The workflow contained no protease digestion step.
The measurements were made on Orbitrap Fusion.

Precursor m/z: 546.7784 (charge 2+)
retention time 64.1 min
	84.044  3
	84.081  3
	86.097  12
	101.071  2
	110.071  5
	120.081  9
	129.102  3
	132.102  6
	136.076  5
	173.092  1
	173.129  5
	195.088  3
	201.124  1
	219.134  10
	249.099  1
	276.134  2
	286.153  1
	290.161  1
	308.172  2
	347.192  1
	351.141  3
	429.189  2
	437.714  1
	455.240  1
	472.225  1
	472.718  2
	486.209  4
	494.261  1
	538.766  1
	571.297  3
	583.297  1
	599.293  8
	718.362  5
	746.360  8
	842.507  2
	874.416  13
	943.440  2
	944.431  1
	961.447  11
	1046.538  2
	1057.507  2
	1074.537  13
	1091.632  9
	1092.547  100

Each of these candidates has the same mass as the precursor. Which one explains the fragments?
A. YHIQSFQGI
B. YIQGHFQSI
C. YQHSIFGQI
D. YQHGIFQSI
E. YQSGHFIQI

D = YQHGIFQSI. Counting the matched b and y ions gives 2 for A, 9 for B, 3 for C, 11 for D and 2 for E.

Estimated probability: 0.99
Marked peaks: 84.044 immonium Q-NH3, 86.097 immonium L/I, 101.071 immonium Q, 110.071 immonium H, 120.081 immonium F, 132.102 y1, 136.076 immonium Y, 201.124 y2-H2O, 219.134 y2, 308.172 internal HGI, 347.192 y3, 429.189 b3, 437.714 b7++, 455.240 internal HGIF, 472.225 b8-H2O++, 472.718 b8-NH3++, 486.209 b4, 494.261 y4, 571.297 a5, 599.293 b5, 718.362 a6, 746.360 b6, 874.416 b7, 943.440 b8-H2O, 944.431 b8-NH3, 961.447 b8, 1092.547 prec